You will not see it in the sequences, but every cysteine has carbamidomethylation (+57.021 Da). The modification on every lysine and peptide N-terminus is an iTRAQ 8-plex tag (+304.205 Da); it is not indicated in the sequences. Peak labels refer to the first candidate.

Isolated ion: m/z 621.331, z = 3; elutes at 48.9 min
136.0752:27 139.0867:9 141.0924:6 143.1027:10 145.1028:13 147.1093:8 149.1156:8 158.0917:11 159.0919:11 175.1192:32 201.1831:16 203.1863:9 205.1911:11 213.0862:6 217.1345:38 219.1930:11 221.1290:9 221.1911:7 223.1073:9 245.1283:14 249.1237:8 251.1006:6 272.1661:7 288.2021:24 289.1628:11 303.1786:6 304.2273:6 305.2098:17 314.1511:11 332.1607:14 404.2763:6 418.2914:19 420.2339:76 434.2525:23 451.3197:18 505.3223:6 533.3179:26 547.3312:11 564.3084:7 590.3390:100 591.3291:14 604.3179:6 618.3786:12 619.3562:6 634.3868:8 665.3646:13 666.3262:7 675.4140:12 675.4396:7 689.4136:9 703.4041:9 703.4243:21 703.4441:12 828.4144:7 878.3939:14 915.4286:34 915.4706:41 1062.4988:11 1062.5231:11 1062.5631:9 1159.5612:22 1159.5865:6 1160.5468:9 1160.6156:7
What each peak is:
| m/z | ion |
|---|---|
| 590.3390 | b3 |
| 420.2339 | b1 |
| 915.4706 | y7 |
| 217.1345 | PF-CO internal |
| 175.1192 | y1 |
| 136.0752 | immonium Y |
| 533.3179 | b2 |
| 288.2021 | y2 |
| 703.4243 | b4 |
| 305.2098 | cleaved tag |
| 245.1283 | PF internal |
| 332.1607 | PFS internal |
| 665.3646 | y5 |
| 314.1511 | PFS-H2O internal |
| 158.0917 | y1-NH3 |
| 1062.5231 | y8 |
| 221.1290 | TF-CO internal |
| 223.1073 | SY-CO internal |
| 249.1237 | TF internal |
| 564.3084 | y4 |
| 828.4144 | y6 |
| 1159.5865 | y9 |
| 505.3223 | a2 |
| 251.1006 | SY internal |
Leading candidate: DIGIPFSYTFELR
P(correct): 90%
Mods: only the fixed ones
Calculated monoisotopic mass: 1860.9929 Da
Matched intensity: 55%
Cleavages seen: 11 of 12
Protein: Peptidase M14 domain-containing protein (CPO, A0ABI7Z958)
Observed mass: 1860.971 Da

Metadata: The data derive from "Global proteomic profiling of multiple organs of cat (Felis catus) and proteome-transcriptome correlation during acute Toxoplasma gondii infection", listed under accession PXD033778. Sample from Felis catus. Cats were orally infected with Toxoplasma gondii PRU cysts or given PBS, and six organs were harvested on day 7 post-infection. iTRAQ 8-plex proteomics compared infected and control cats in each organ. Recorded for this sample: time: 7 days post-infection. The peptides result from digestion with trypsin. Instrument of acquisition: TripleTOF 5600.